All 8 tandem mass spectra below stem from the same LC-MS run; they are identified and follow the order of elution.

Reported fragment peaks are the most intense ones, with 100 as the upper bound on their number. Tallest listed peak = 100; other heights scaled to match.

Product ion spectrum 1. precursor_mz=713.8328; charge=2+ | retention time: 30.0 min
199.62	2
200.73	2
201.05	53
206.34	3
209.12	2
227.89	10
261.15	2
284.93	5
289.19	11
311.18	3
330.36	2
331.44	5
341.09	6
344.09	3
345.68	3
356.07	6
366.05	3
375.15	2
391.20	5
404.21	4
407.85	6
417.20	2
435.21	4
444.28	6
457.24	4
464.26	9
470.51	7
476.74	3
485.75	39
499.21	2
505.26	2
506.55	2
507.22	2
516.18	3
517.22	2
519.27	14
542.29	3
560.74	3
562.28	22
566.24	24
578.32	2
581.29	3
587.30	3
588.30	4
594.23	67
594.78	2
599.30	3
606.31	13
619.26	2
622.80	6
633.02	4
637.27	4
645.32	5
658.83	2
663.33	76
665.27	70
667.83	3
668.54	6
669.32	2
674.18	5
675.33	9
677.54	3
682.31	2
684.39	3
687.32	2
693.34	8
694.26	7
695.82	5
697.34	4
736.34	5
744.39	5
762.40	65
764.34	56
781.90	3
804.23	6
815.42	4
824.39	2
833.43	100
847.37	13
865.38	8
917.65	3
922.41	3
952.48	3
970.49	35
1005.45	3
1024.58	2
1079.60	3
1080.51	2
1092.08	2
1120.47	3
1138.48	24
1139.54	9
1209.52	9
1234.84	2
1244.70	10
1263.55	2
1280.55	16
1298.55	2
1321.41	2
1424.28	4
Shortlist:
#1 [-17.0265]-QAC[+58.0055]IHAVTGTDAAK (0.90)
Observed mass: 1425.651 Da
Fragment matches: y9 833.43, y7 663.33, b6 665.27, b5 594.23, y8 762.40, b7 764.34, y10^2 485.75, y10 970.49, a5 566.24, b11 1138.48, y6 562.28, b13 1280.55, b8-18 847.37, y3 289.19, b12 1209.52, b8 865.38, y12^2 622.80, a7 736.34, y7-18 645.32, y8-18 744.39, y9-18 815.42, y4 404.21, a6 637.27, b10-18 1005.45, y10-18^2 476.74, y11^2 542.29, b3 344.09, y10-18 952.48, b9 922.41, b11-18 1120.47, b11-18^2 560.74, y5 505.26, internal-TGTD 375.15

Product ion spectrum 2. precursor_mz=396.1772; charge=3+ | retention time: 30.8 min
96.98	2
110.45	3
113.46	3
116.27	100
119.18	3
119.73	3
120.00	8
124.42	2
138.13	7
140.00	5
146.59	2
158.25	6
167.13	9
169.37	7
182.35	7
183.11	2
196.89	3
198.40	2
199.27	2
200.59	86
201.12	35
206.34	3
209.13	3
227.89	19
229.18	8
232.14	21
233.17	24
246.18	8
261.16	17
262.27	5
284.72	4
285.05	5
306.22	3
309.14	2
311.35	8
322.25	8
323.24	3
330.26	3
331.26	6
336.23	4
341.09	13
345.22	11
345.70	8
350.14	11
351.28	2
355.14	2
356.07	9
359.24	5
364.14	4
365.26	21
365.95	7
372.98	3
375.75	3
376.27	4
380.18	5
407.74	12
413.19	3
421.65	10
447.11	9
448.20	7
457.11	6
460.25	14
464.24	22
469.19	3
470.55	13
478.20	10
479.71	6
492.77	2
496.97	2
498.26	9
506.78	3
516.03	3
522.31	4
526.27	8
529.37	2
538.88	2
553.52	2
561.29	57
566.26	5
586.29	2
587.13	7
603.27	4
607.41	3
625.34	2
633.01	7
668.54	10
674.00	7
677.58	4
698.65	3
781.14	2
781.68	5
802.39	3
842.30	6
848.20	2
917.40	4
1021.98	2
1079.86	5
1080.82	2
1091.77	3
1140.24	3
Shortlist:
#1 DLHEAC[+58.0055]DLGR (0.90)
Observed mass: 1185.510 Da
Fragment matches: a2 201.12, y2 232.14, y4 460.25, y3 345.22, b7^2 421.65, b8^2 478.20, b7 842.30, y8^2 479.71, b5 566.26, b6^2 364.14, b8-18^2 469.19, b6-18^2 355.14

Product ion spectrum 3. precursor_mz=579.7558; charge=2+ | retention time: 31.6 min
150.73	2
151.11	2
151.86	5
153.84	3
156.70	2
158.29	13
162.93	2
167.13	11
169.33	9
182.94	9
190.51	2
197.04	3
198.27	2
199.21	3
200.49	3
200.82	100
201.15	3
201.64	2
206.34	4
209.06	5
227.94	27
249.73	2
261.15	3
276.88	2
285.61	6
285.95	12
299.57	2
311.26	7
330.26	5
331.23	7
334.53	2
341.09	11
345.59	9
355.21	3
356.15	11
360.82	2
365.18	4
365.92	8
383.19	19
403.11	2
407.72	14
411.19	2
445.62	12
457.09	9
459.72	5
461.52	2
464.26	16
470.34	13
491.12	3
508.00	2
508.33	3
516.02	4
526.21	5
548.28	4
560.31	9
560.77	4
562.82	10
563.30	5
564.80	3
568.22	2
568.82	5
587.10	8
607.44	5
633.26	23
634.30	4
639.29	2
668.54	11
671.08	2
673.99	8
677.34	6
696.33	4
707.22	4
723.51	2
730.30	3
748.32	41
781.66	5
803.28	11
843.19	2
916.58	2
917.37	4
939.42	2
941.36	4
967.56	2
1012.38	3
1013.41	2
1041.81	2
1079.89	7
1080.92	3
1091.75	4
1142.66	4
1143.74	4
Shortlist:
#1 (-17.03)-QEGIDYDHAK (0.90)
Observed mass: 1157.497 Da | Order not shown by the fragments: Q1-E2, G3-I4, Y6-D7
Fragment matches: y6 748.32, a4 383.19, b5 526.21, y8^2 459.72, b8 941.36, y6-18 730.30, y3 355.21, b9 1012.38, b4 411.19

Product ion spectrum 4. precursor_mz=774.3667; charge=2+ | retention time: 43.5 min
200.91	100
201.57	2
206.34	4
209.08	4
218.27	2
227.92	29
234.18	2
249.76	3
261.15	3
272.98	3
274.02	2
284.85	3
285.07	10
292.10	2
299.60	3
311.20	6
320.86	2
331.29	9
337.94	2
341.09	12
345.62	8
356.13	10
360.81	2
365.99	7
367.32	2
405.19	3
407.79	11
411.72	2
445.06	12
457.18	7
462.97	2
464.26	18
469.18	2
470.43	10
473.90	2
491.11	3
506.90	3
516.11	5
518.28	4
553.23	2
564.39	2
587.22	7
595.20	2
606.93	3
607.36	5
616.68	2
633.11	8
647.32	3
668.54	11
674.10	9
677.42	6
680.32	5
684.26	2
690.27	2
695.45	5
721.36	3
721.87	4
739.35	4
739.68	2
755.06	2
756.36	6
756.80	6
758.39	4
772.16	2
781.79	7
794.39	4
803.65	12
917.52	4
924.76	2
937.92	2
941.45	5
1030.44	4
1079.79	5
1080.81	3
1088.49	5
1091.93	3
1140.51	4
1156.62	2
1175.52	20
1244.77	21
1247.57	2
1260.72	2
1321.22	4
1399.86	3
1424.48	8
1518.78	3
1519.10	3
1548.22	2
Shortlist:
#1 STAISM(+15.99)FFELEEK (0.90)
Observed mass: 1546.719 Da | Order not shown by the fragments: S1-T2, A3-I4, E11-K13
Fragment matches: y9 1175.52, y7 941.45, y11^2 680.32, y8 1088.49, y4 518.28, y6 794.39, b9 1030.44, y5 647.32, y3 405.19

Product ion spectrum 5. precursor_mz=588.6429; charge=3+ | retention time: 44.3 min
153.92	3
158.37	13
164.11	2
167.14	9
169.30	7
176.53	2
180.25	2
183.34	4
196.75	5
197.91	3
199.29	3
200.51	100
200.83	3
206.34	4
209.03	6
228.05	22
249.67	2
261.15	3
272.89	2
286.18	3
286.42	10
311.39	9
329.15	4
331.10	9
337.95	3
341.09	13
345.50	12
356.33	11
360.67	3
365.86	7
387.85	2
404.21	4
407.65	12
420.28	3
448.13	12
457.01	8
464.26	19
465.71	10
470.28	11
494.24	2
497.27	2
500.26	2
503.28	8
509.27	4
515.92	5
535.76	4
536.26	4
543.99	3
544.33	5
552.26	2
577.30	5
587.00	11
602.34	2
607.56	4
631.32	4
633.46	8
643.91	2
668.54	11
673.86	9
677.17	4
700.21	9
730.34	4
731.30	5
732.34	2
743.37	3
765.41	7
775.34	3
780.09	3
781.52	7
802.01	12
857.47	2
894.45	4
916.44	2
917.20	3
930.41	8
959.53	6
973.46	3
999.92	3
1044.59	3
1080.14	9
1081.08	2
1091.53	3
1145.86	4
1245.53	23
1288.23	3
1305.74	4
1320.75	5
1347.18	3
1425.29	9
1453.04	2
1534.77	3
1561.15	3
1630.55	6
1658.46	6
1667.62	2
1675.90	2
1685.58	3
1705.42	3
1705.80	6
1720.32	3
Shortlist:
#1 KTGGAIADGVEYVVEAGK (0.90)
Observed mass: 1762.907 Da | Order not shown by the fragments: K1-T2, G3-G9, E15-K18
Fragment matches: y5 503.28, y7 765.41, b13^2 631.32, y4 404.21, y8 894.45, y16 1534.77, y6 602.34, y9^2 497.27, b11^2 500.26

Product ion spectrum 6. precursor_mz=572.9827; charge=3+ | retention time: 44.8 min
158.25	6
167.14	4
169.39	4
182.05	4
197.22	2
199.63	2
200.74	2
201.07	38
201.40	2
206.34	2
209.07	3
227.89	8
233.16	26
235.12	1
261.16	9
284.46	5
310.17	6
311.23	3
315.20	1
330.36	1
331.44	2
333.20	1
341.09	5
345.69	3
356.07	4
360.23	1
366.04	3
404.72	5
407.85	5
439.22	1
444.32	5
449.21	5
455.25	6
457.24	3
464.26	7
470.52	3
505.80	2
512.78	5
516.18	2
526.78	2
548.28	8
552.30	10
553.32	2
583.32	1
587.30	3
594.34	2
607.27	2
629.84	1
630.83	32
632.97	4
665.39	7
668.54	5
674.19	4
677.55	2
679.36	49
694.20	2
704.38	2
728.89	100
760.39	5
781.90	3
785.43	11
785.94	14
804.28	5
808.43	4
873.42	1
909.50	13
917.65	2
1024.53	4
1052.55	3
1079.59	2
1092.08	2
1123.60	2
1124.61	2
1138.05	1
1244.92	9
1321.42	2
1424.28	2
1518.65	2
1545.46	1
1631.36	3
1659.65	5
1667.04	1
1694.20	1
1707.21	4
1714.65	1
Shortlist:
#1 FLVPHVDPFILEYK (0.99)
Observed mass: 1715.926 Da | Order not shown by the fragments: P8-F9, Y13-K14
Fragment matches: y12^2 728.89, y11^2 679.36, y10^2 630.83, a2 233.16, y13^2+i 785.94, y7 909.50, y13^2 785.43, y4 552.30, b2 261.16, y5 665.39, y7^2 455.25, y2 310.17, b7^2 404.72, internal-PHVD 449.21, y8 1024.53, b7 808.43, b9 1052.55, y9+i 1124.61, b5 594.34, b12^2 704.38, y9 1123.60, b9^2 526.78, y5^2 333.20, internal-PH 235.12, b3 360.23, b10^2 583.32, y3 439.22

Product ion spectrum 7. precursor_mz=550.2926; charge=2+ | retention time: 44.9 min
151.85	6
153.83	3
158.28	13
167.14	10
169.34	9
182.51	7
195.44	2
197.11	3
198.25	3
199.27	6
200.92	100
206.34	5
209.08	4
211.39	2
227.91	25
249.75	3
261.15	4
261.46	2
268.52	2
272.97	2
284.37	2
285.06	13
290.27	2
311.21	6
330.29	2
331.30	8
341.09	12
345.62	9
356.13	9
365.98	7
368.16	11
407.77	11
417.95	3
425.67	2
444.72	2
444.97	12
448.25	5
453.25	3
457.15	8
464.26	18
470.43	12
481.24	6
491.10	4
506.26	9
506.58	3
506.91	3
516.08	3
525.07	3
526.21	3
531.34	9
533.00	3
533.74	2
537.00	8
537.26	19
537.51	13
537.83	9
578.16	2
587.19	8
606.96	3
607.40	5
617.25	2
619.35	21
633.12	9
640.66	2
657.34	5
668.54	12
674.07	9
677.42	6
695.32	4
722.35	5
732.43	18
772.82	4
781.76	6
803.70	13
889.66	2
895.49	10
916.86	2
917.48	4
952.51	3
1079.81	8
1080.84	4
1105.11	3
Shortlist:
#1 FGYLIDLMK (0.90)
Observed mass: 1098.571 Da | Order not shown by the fragments: D6-K9
Fragment matches: y5 619.35, y6 732.43, b3 368.16, y7 895.49, y4 506.26, b4 481.24, y7^2 448.25, y8 952.51, a4 453.25

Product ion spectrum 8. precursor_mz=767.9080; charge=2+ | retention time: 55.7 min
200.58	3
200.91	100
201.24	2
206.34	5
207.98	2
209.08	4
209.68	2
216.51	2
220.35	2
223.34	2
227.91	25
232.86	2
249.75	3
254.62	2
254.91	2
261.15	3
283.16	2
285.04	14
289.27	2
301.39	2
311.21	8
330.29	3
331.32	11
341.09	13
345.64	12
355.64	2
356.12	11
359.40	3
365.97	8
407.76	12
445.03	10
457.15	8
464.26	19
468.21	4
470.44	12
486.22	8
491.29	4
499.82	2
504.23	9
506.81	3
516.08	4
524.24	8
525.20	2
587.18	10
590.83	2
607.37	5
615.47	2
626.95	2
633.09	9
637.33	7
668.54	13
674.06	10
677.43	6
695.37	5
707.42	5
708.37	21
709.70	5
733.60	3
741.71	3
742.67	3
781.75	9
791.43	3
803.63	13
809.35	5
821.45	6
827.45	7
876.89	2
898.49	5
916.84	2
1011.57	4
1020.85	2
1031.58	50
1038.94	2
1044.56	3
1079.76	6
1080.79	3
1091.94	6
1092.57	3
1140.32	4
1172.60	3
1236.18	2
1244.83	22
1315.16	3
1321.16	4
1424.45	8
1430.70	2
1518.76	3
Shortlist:
#1 STSDLPLIAIDSFR (0.90)
Observed mass: 1533.801 Da | Order not shown by the fragments: S1-L5, P6-L7, D11-R14
Fragment matches: y9 1031.58, y6 708.37, b5 504.23, y4 524.24, b5-18 486.22, b8 827.45, y5 637.33, y7 821.45, b9 898.49, b10 1011.57

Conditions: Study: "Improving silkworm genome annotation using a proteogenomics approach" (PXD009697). Biological source: Bombyx mori. Protein digestion was performed with trypsin. Acquisition instrument: LTQ Orbitrap.